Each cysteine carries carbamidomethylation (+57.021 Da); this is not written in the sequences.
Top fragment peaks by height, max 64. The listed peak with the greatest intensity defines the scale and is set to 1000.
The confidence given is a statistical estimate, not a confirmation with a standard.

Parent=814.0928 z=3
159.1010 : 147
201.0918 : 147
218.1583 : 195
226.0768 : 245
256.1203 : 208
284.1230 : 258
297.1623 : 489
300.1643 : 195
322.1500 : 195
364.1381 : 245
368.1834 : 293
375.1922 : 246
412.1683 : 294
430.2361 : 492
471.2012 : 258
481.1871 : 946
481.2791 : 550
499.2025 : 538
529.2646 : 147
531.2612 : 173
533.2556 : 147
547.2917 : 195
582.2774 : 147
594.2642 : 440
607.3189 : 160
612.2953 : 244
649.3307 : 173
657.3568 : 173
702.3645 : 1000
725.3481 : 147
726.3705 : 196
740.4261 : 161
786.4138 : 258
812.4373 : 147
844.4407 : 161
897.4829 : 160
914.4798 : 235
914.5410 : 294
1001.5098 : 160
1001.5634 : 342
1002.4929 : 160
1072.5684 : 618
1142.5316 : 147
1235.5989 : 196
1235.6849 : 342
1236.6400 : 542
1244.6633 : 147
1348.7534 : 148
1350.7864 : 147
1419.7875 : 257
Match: [Gln->pyro-Glu]-QNWSLLPAQAIYASVLPGELMR
Posterior probability: 0.90
Next best: none in contention
Modified residues: cyclisation to pyroglutamate on the N-terminus; Theoretical neutral mass: 2439.2621 Da; Intensity explained: 36%; Bond coverage: 9 of 21; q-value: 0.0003; Protein match: Replication factor C subunit 1 (RFC1, P35251); Location: 929-950; Residues whose order the peaks leave open: Q1-W3, L6-Q9, Y12-A13, V15-L16, P17-R22
Peaks accounted for: 297.1623 int PAQ; 412.1683 b3; 481.1871 b4-H2O; 499.2025 b4; 531.2612 y4-NH3; 612.2953 b5; 702.3645 y6; 914.5410 y8; 1001.5634 y9; 1235.6849 y11; 1348.7534 y12; 1419.7875 y13

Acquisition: The origin of the sample is Homo sapiens. Experimental condition: material: induced pluripotent stem cells; strain: 32R1-P32. The protein sample was treated with trypsin for digestion. Acquisition instrument: TripleTOF 5600.